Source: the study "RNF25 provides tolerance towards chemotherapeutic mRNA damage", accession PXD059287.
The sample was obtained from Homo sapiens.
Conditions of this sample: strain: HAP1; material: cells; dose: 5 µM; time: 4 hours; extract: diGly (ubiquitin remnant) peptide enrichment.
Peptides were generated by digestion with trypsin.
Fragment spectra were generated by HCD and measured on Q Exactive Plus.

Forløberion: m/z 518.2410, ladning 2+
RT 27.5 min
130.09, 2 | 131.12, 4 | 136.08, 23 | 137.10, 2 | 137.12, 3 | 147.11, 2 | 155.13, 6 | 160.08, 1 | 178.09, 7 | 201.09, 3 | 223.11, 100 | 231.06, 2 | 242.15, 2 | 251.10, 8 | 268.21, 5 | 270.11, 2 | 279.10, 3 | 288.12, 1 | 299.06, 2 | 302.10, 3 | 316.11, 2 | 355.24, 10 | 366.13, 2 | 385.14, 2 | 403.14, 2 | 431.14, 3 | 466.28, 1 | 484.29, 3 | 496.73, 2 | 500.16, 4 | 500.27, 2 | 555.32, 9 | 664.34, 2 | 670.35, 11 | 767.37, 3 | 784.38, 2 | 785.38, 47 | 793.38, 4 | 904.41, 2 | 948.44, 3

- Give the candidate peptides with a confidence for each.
  - SYDDAESLK[+8.0142] | 99%

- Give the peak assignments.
  a2 at 223.11 | y7 at 785.38 | imm. Y at 136.08 | y6 at 670.35 | y3 at 355.24 | y5 at 555.32 | b2 at 251.10 | y1 at 155.13 | y2 at 268.21 | internal-DDA at 302.10 | y7-H2O at 767.37 | y8 at 948.44 | y1-H2O at 137.12 | internal-YD at 279.10 | y4 at 484.29 | internal-AE at 201.09 | internal-DDAE at 431.14 | internal-DAE at 316.11 | internal-AES-H2O at 270.11 | internal-DAES at 403.14 | internal-DD at 231.06 | b3 at 366.13 | internal-AES at 288.12 | y4-H2O at 466.28

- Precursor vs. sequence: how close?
  The expected m/z is 518.2397, making the error +2.6 ppm.

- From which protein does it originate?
  DNA topoisomerase 2-beta (TOP2B, Q02880), residues 542 to 550.

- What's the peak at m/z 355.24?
  It is y3 at m/z 355.24: the last 3 residues (SLK), charge 1+.